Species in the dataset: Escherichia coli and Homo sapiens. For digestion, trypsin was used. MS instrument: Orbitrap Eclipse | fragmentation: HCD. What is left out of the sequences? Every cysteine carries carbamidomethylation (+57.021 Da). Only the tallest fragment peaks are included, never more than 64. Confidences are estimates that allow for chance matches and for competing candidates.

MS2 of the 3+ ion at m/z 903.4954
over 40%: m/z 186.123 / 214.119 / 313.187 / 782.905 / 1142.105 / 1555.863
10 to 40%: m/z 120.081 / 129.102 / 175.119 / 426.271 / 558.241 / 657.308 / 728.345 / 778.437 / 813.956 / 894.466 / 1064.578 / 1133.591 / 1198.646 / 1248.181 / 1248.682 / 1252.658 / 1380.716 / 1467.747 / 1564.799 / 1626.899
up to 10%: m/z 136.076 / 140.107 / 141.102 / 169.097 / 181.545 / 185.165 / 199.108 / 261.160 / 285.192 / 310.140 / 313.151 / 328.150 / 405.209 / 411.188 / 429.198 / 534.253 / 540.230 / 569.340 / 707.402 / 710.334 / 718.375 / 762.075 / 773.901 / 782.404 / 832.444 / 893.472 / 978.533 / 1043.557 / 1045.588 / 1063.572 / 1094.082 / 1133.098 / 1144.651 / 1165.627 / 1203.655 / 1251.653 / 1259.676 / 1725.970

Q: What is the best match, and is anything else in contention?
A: NVVLPTETEVAPAKDVTLLK[+56.0262]ETER
Confidence in the match: fairly confident, 85%
Alternative assignments: none found

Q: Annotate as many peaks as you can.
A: 141.102 is int(AP-CO), 169.097 is int(AP), 175.119 is y1, 186.123 is a2, 199.108 is int(PT), 214.119 is b2, 285.192 is a3, 310.140 is int(PTE-H2O), 313.187 is b3, 328.150 is int(PTE), 405.209 is y3, 426.271 is b4, 429.198 is int(PTET), 534.253 is y4, 558.241 is int(PTETE), 657.308 is int(PTETEV), 718.375 is y5, 773.901 is b15-H2O 2+, 778.437 is y13 2+, 782.905 is b15 2+, 813.956 is y14 2+, 832.444 is b16 2+, 978.533 is y17 2+, 1045.588 is y8, 1133.098 is y20-H2O 2+, 1133.591 is y20-NH3 2+, 1142.105 is y20 2+, 1144.651 is y9, 1198.646 is y21 2+, 1248.181 is y22 2+, 1248.682 is y22 2+ M+1, 1259.676 is y10, 1555.863 is y13, 1626.899 is y14, 1725.970 is y15